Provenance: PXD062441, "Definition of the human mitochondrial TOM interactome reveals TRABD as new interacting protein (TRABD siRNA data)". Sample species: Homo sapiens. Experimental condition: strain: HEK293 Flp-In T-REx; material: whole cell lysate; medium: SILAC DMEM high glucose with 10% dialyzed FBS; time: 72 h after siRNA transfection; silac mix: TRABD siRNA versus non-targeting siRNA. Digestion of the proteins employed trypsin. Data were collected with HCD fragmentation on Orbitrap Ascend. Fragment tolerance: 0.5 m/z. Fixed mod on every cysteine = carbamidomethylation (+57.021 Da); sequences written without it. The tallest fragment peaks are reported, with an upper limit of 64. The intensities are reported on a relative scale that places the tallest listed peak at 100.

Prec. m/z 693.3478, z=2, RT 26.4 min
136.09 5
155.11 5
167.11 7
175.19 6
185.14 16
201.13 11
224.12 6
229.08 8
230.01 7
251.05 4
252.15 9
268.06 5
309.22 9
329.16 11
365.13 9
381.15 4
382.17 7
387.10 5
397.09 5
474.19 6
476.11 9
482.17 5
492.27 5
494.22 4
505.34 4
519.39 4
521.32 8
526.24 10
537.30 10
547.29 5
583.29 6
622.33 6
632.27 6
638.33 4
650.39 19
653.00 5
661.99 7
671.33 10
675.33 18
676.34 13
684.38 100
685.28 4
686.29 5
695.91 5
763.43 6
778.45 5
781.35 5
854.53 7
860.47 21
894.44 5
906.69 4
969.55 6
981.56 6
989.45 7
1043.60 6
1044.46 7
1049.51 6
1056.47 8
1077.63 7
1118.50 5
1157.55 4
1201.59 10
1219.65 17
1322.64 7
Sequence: R(+10)TEEGPTLSYGR(+10)
Confidence: secure
PTMs: a heavy SILAC label on R1 and a heavy SILAC label on R12; Intensity explained: 45%; Bond coverage: 9 of 11; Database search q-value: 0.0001; Taxon: Homo sapiens; Precursor neutral mass: 1384.681 Da; Order not shown by the fragments: P6-T7, Y10-G11
Labelled peaks: 185.14 y1; 492.27 y4; 860.47 y8; 989.45 y9; 1118.50 y10; 1219.65 y11; 268.06 b2; 397.09 b3; 526.24 b4; 583.29 b5; 781.35 b7; 894.44 b8; 981.56 b9; 1201.59 b11; 167.11 y1-H2O; 224.12 y2-H2O; 474.19 y4-H2O; 251.05 b2-NH3; 763.43 b7-H2O; 684.38 parent-H2O++; 136.09 immonium Y